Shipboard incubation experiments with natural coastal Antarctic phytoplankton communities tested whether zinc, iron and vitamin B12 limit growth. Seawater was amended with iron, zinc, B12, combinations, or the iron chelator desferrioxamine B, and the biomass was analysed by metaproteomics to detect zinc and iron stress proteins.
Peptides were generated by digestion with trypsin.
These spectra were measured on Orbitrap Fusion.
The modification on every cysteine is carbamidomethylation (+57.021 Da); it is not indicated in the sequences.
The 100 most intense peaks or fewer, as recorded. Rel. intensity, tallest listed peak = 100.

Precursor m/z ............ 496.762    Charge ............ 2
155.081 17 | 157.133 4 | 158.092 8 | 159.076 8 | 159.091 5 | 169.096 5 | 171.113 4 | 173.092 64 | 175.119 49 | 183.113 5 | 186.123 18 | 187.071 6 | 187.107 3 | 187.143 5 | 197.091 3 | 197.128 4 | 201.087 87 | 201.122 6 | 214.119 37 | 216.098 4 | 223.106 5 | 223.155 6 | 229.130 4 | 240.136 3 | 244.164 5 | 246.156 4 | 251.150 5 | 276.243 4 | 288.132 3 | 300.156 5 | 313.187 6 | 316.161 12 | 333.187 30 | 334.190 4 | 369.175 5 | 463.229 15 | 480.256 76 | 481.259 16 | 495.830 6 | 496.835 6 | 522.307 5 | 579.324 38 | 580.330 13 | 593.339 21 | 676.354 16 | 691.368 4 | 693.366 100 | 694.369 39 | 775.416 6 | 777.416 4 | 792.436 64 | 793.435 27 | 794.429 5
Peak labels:
* 158.092 = y1-NH3
* 159.076 = int. SA
* 171.113 = int. AV
* 173.092 = a2
* 175.119 = y1
* 186.123 = int. VN-CO
* 201.087 = b2
* 214.119 = int. VN
* 229.130 = y2-NH3
* 246.156 = y2
* 300.156 = b3
* 313.187 = int. VNV
* 316.161 = y3-NH3
* 333.187 = y3
* 334.190 = y3 13C
* 463.229 = y4-NH3
* 480.256 = y4
* 481.259 = y4 13C
* 579.324 = y5
* 580.330 = y5 13C
* 693.366 = y6
* 694.369 = y6 13C
* 775.416 = y7-NH3
* 792.436 = y7
* 793.435 = y7 13C
Proposed peptides:
- EAVNVFSAR - very high, 99%
Mods: none | Calculated mass: 991.5087 Da | Intensity explained: 81% | Measured neutral mass: 991.509 Da